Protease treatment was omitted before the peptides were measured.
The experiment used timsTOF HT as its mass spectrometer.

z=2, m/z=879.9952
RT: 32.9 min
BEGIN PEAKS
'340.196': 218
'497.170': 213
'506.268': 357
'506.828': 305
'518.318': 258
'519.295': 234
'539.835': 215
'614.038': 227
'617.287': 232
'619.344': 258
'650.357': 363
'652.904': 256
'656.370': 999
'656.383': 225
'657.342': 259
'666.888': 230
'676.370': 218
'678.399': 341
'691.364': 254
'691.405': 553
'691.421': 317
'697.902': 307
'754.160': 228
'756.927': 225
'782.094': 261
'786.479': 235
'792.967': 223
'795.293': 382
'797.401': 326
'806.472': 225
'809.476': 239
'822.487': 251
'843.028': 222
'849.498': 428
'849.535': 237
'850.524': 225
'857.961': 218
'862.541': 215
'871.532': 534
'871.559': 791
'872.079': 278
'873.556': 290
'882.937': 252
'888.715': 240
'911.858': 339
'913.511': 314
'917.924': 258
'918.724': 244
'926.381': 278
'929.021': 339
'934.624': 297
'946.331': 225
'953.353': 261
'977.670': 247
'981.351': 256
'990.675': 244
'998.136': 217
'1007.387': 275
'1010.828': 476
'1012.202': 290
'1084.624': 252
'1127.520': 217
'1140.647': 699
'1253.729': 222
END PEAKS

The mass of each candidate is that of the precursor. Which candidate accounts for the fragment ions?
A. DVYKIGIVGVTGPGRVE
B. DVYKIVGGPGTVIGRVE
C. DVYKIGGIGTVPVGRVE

It's C: DVYKIGGIGTVPVGRVE.

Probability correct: 0.99
Matched peaks:
b4+: 506.268
b5+: 619.344
b13++: 650.357
y6+: 656.370
b6+: 676.370
y14++: 691.405
b15++: 756.927
b16++: 806.472
y16++: 822.487
y9+: 913.511
y12+: 1140.647
y13+: 1253.729